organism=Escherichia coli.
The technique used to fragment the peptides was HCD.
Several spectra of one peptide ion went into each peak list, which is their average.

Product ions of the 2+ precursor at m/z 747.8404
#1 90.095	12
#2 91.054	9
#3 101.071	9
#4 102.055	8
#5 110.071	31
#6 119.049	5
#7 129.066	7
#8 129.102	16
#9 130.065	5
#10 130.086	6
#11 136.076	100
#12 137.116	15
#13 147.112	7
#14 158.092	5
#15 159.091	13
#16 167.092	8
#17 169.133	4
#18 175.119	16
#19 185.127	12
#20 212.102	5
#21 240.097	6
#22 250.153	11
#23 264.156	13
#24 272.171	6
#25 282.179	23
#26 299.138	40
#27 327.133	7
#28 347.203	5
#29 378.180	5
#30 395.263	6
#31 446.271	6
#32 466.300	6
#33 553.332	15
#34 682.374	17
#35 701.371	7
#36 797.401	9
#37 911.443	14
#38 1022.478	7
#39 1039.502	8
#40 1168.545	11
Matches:
- YYEQNDESALPR[Label:13C(6)15N(4)] (99%)
Mods: a heavy SILAC label on R12
Calculated mass: 1493.6662 Da
Share of listed intensity explained: 56%
Backbone bonds with an ion: 10 of 11
Peak assignments: [(136.076, "imm(Y)"), (299.138, "a2"), (282.179, "y2"), (682.374, "y6"), (553.332, "y5"), (911.443, "y8"), (185.127, "y1"), (1168.545, "y10"), (797.401, "y7"), (101.071, "imm(Q)"), (102.055, "imm(E)"), (1039.502, "y9"), (327.133, "b2"), (1022.478, "y9-NH3"), (395.263, "y3"), (466.300, "y4")]